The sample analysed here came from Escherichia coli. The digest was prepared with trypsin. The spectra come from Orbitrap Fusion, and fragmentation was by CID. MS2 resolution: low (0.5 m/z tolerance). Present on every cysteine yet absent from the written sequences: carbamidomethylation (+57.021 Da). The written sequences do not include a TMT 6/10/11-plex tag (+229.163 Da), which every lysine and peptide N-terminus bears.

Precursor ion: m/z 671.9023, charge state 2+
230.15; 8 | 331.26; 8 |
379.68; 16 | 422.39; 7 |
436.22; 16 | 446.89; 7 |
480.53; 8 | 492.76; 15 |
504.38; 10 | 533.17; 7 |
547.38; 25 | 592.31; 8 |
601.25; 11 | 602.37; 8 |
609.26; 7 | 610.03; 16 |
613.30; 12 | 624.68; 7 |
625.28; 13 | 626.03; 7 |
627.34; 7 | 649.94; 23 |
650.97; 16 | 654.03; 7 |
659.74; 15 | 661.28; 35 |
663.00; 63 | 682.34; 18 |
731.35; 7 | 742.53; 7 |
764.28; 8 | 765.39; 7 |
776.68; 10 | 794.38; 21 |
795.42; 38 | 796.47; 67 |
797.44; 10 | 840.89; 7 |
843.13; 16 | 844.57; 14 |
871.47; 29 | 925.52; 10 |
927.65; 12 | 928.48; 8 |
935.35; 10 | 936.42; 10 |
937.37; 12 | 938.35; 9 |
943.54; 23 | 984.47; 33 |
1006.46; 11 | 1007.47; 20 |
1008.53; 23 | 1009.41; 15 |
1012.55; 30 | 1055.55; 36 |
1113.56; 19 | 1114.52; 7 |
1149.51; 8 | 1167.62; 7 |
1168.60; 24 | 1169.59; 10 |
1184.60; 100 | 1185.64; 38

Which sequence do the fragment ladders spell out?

Precursor m/z 671.9023, charge 2+, neutral mass 1341.790 Da.

y series, read from the C-terminus, beginning at water plus a proton (19.018):
y ion 682.34: +663.32 = unidentified residues
y ion 796.47: +114.13 = N
y ion 925.52: +129.05 = E
y ion 1012.55: +87.03 = S
Remainder from the last y ion to MH+: 330.25 = T with the terminal +229.16

b series, read from the N-terminus, beginning at a proton (1.007):
b1 331.26: +330.25 = T with the terminal +229.16
b3 547.38: +216.12 = a gap that fits D + T, or E + S (order open)
b4 661.28: +113.90 = N
b6 871.47: +210.19 = a gap that fits L/I + P (order open)
b7 984.47: +113.00 = L/I
b8 1055.55: +71.08 = A
b9 1168.60: +113.05 = L/I
Delta (MH+ - H2O - last b): 156.19 = R

Combined: TSEN[210.19]LALR. These steps give only the mass of each gap. L = Leu or Ile.

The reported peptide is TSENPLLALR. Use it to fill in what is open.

- PL: calculated 210.137, observed 210.19
Whole peptide: calculated 1341.782 Da, measured 1341.790.

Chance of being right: 0.99
Peak labels:
  682.34 y6
  796.47 y7
  925.52 y8
  1012.55 y9
  331.26 b1
  547.38 b3
  661.28 b4
  871.47 b6
  984.47 b7
  1055.55 b8
  1168.60 b9
  663.00 p-H2O^2
  797.44 y7+i
  1169.59 b9+i